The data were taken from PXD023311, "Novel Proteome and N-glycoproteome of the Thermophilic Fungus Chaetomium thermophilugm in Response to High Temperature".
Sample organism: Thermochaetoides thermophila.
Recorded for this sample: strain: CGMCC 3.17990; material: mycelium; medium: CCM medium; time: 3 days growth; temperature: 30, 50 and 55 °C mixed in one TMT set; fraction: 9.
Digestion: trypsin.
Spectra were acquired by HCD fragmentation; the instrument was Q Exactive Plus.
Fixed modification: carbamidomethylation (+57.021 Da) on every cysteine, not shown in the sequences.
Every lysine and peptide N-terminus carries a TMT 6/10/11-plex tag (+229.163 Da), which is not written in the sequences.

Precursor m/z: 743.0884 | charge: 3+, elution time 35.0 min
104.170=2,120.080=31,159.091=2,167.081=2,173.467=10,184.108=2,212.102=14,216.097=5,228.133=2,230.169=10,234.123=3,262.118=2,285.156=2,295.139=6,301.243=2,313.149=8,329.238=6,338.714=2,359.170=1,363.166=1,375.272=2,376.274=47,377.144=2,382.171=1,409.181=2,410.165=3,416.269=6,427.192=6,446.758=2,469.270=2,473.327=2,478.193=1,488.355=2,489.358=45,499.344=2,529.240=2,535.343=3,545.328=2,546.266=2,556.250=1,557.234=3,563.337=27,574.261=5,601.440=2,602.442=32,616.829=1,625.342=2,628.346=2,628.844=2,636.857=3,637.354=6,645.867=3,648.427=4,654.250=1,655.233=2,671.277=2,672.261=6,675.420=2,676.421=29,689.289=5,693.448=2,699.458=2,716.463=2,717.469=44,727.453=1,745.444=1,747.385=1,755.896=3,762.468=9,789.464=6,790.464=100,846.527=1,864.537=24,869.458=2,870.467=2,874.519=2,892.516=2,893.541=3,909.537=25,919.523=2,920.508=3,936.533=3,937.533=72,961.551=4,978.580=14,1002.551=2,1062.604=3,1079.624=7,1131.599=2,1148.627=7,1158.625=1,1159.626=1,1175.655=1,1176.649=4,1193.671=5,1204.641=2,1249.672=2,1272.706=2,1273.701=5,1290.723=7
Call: VSFLNFPNTNFDLLK, 99%
Modifications: only the fixed ones
Precursor mass error: -0.9 ppm
Bonds covered: 14 of 14
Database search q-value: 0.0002
Source protein: Xaa-Pro aminopeptidase (CTHT_0021370, G0S3I4)
Order not fixed by the main ion series: none
Ion assignments:
- 376.27: y1
- 489.36: y2
- 602.44: y3
- 717.47: y4
- 864.54: y5
- 978.58: y6
- 1079.62: y7
- 1193.67: y8
- 1290.72: y9
- 645.87: y9^2
- 329.24: b1
- 416.27: b2
- 563.34: b3
- 676.42: b4
- 790.46: b5
- 937.53: b6
- 1148.63: b8
- 1249.67: b9
- 699.46: y4-H2O
- 846.53: y5-H2O
- 961.55: y6-NH3
- 1062.60: y7-NH3
- 1175.66: y8-H2O
- 1176.65: y8-NH3
- 1272.71: y9-H2O
- 1273.70: y9-NH3
- 636.86: y9-H2O^2
- 637.35: y9-NH3^2
- 545.33: b3-H2O
- 919.52: b6-H2O
- 920.51: b6-NH3
- 1131.60: b8-NH3
- 301.24: a1
- 535.34: a3
- 648.43: a4
- 762.47: a5
- 909.54: a6
- 184.11: internal-PN-CO
- 212.10: internal-PN
- 216.10: internal-NT
- 228.13: internal-LN
- 234.12: internal-NF-CO
- 262.12: internal-NF
- 295.14: internal-PNT-H2O
- 313.15: internal-PNT
- 359.17: internal-NFP
- 363.17: internal-TNF
- 377.14: internal-NFD
- 427.19: internal-PNTN
- 478.19: internal-TNFD
- 574.26: internal-PNTNF
- 689.29: internal-PNTNFD
- 120.08: F immonium
- 230.17: whole tag